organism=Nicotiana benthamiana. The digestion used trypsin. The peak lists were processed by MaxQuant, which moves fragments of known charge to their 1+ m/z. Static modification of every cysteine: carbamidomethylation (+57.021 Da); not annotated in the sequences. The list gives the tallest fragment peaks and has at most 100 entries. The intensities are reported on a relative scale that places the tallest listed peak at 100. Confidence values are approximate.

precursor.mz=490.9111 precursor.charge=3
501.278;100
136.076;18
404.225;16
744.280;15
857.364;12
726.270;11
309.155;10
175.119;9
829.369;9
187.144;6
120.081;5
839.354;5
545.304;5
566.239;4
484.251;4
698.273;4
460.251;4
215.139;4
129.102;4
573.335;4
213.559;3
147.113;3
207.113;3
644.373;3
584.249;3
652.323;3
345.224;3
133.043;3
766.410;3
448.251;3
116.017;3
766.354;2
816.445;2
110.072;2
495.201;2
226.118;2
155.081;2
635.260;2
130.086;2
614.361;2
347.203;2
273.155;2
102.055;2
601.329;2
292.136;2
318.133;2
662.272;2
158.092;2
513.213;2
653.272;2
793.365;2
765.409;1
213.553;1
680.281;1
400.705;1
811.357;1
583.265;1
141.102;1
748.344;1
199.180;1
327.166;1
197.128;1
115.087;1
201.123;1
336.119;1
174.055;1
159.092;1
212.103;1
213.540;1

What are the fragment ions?
y1 +R 175.119
y3 +AT 347.203
y4 +G 404.225
y5 +P 501.278
y6 +L 614.361
b4 513.213
b5 +A 584.249
b6 +C 744.280
b7 +L 857.364
y1-NH3 158.092
y5-NH3 484.251
b4-H2O 495.201
b5-H2O 566.239
b6-CH4SO 680.281
b6-H2O 726.270
b7-CH4SO 793.365
b7-H2O 839.354
a1 102.055
a7 829.369
int(PG) 155.081
int(PGA) 226.118
int(PGAT) 327.166
immonium H 110.072
immonium C(cam) 133.043

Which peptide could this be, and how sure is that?
EM(+15.99)VHACLLPGATR [0.98]

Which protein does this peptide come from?
Small ribosomal subunit protein uS14c (rps14, Q3C1I0, Nicotiana sylvestris), residues 85 to 97; number of other genes with the same peptide: 1.

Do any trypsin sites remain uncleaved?
Missed sites: 0.

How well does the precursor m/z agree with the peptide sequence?
Calculated m/z 490.9112 implies an error of -0.3 ppm.